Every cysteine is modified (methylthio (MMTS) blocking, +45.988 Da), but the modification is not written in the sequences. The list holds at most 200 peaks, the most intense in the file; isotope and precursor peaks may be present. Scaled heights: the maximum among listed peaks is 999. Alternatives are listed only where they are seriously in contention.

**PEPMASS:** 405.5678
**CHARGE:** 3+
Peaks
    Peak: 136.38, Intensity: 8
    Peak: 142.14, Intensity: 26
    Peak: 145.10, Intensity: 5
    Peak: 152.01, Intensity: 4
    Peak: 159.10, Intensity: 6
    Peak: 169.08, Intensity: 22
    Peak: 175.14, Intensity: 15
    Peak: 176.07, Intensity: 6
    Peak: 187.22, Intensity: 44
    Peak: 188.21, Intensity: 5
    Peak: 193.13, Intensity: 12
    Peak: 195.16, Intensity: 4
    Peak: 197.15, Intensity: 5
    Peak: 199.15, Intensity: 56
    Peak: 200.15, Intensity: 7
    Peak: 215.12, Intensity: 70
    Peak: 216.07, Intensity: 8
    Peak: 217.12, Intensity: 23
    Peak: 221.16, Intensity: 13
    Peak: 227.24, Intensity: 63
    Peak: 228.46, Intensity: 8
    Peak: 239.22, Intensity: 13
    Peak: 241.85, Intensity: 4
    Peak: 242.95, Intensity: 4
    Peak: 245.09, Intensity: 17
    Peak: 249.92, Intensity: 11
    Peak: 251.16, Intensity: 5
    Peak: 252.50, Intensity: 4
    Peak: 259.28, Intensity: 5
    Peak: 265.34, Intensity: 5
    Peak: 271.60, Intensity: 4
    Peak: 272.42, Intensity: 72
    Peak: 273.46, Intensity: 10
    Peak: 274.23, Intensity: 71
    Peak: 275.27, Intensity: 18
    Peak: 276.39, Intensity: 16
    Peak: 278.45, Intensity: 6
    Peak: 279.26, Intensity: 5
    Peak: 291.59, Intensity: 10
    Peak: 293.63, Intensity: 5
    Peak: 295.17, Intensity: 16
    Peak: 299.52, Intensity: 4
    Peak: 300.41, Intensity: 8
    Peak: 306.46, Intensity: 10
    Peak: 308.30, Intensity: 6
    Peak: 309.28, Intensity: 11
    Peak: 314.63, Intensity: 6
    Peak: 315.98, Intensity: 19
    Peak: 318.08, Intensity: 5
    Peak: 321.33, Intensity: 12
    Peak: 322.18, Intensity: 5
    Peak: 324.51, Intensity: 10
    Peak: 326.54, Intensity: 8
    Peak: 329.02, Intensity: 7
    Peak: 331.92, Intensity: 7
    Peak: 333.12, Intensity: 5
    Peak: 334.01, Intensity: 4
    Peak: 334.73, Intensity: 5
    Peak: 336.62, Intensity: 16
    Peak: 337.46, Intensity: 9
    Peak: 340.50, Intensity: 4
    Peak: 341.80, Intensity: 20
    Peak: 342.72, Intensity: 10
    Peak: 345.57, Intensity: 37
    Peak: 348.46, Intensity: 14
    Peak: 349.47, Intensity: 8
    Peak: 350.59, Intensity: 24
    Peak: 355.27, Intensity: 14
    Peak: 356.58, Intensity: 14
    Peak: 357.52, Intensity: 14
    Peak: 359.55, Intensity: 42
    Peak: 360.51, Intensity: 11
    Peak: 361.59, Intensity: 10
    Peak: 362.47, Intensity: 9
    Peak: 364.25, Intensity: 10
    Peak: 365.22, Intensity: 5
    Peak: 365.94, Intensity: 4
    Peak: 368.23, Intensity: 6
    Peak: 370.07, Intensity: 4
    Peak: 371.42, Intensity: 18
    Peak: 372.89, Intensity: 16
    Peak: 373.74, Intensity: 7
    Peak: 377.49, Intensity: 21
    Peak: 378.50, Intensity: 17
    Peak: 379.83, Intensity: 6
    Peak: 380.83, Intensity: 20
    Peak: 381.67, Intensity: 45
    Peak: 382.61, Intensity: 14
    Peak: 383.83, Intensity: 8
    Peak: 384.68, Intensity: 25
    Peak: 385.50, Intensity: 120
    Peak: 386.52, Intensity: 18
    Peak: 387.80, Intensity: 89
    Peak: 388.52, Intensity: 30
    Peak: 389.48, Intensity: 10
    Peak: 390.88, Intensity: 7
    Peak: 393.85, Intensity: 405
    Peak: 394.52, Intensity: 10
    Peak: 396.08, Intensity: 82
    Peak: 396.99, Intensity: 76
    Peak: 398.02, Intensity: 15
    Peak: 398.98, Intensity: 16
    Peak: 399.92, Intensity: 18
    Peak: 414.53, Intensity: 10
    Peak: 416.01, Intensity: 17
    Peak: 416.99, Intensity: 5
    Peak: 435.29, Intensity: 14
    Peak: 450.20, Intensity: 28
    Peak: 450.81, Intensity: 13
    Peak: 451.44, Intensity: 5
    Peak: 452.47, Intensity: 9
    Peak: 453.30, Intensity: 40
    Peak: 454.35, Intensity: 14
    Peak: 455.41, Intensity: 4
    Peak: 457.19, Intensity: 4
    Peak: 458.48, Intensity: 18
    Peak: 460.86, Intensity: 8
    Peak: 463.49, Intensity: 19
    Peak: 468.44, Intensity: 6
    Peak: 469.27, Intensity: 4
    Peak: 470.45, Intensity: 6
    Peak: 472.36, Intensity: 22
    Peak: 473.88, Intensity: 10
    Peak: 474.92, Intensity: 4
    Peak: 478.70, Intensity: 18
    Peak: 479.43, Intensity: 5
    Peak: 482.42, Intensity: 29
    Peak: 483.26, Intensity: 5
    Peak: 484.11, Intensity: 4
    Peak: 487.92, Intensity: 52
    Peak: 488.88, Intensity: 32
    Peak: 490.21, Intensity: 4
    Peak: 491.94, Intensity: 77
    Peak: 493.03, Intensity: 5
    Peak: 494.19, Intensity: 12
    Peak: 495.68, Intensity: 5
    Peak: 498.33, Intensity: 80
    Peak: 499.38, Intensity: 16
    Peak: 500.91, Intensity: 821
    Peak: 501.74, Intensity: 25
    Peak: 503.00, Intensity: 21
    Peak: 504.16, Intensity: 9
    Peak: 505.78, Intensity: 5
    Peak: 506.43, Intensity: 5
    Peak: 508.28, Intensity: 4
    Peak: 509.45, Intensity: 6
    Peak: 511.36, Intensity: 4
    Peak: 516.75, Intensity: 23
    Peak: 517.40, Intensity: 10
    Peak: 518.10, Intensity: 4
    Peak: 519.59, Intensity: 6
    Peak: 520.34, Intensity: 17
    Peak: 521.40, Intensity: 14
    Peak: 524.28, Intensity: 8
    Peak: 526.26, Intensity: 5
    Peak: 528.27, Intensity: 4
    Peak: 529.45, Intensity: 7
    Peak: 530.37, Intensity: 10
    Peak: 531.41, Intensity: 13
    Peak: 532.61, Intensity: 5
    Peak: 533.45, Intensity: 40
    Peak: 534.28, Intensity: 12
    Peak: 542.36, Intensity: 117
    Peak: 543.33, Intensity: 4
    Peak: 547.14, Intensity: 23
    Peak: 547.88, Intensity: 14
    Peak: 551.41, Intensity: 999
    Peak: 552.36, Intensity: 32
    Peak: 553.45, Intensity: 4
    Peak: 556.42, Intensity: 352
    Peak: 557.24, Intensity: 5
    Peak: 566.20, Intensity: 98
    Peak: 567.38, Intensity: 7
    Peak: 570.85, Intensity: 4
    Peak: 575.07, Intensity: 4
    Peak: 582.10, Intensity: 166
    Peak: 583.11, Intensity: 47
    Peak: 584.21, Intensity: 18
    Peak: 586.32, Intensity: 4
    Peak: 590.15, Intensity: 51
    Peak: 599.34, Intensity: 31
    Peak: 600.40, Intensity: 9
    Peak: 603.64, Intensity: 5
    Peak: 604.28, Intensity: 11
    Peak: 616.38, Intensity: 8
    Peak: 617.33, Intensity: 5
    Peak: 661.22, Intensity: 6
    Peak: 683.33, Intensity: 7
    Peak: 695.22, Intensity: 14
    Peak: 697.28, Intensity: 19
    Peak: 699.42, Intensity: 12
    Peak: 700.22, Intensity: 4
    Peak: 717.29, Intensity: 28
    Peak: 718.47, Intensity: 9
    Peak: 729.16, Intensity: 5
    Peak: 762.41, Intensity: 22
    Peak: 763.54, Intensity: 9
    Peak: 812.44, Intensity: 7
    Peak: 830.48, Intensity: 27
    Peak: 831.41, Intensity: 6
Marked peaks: 385.50 [y3]; 498.33 [y4]; 599.34 [y5]; 762.41 [y6]; 500.91 [y8(2+)]; 551.41 [y9(2+)]; 215.12 [b2]; 453.30 [b4]; 717.29 [b6]; 830.48 [b7]; 472.36 [b8(2+)]; 542.36 [y9-H2O(2+)]; 187.22 [a2]; 386.52 [y3 M+1]; 454.35 [b4 M+1]; 499.38 [y4 M+1]; 600.40 [y5 M+1]; 718.47 [b6 M+1]; 763.54 [y6 M+1]; 831.41 [b7 M+1]
Best candidate: ITTHYTILPR
Posterior probability: 99%
PTMs: none
Error: -0.3 ppm
Intensity explained: 41%
Cleavages seen: 7 of 9
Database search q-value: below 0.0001
From protein: Electron transfer flavoprotein-ubiquinone oxidoreductase (BEMITA_LOCUS167, A0AAI8UPP6)
Protein positions: 28-37
Neutral mass: 1213.682 Da
Residues the ladder does not order: T3-H4, P9-R10

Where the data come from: Source organism: Bemisia tabaci. Recorded for this sample: material: whole adult insects; medium: cotton seedlings. enzyme=trypsin. Run on LTQ Orbitrap Velos. Low-resolution MS/MS; allow 0.5 m/z on fragment masses.